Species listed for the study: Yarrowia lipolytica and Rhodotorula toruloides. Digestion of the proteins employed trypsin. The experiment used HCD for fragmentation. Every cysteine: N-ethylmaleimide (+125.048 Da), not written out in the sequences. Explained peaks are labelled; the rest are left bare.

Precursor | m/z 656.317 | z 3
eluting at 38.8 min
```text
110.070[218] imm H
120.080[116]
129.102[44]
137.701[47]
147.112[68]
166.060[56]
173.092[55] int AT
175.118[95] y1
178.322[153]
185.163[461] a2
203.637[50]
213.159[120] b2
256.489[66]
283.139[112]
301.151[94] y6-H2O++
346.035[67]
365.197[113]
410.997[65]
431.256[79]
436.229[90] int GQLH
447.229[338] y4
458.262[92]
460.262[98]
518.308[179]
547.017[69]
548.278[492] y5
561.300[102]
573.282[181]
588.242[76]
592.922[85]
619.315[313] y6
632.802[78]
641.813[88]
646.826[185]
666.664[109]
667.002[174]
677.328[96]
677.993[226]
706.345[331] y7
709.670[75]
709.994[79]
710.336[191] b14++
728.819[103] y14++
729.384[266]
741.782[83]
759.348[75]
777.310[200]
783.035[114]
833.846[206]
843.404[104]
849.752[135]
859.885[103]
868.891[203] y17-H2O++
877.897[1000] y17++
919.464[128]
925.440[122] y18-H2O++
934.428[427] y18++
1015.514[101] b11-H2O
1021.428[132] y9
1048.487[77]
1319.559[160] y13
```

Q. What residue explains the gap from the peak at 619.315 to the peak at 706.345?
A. Observed difference: 87.030. Matching residue: serine (S). Residue mass: 87.032.

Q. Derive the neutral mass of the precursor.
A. Evaluating 3 × (m/z − 1.00728) gives 1965.929 Da.

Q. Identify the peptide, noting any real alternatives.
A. VLGQLHGGPSSCSATGTNR (near certain, 99%)

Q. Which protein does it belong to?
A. Protease 1 (P15636, Achromobacter lyticus), residues 410 to 428.

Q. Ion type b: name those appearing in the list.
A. b2 and b14.

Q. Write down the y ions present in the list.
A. y1, y4, y5, y6, y7, y9, y13, y14, y17 and y18.